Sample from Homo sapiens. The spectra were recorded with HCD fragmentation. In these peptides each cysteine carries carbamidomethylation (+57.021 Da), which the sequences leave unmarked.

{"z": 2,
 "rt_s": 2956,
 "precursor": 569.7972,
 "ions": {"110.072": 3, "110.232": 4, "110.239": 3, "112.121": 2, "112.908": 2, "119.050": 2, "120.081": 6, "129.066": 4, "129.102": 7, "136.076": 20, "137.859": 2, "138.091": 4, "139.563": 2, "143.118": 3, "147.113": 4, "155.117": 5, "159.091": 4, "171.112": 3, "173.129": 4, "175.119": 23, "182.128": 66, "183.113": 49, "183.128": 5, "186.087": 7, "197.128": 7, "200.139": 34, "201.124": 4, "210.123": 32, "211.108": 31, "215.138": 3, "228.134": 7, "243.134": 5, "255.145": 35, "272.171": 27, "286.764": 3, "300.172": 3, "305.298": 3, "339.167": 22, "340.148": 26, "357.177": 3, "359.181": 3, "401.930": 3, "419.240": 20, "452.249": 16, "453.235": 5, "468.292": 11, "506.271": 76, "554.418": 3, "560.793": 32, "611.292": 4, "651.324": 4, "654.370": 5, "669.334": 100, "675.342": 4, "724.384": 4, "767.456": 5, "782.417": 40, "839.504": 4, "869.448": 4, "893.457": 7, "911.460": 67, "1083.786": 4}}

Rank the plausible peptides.
QVELYSFPR
How sure: secure

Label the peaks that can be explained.
- y1, 175.119
- y2, 272.171
- y3, 419.240
- y4, 506.271
- y5, 669.334
- y6, 782.417
- y7, 911.460
- b2, 228.134
- b3, 357.177
- y2-17, 255.145
- y5-18, 651.324
- y7-18, 893.457
- b2-18, 210.123
- b2-17, 211.108
- b3-18, 339.167
- b3-17, 340.148
- b4-18, 452.249
- b4-17, 453.235
- a2, 200.139
- prec-18^2, 560.793
- int. EL-28, 215.138
- int. EL, 243.134
- Imm-F, 120.081
- Imm-Y, 136.076

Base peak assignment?
The ion at m/z 669.334 is y5, corresponding to the last 5 residues (YSFPR), charge 1+.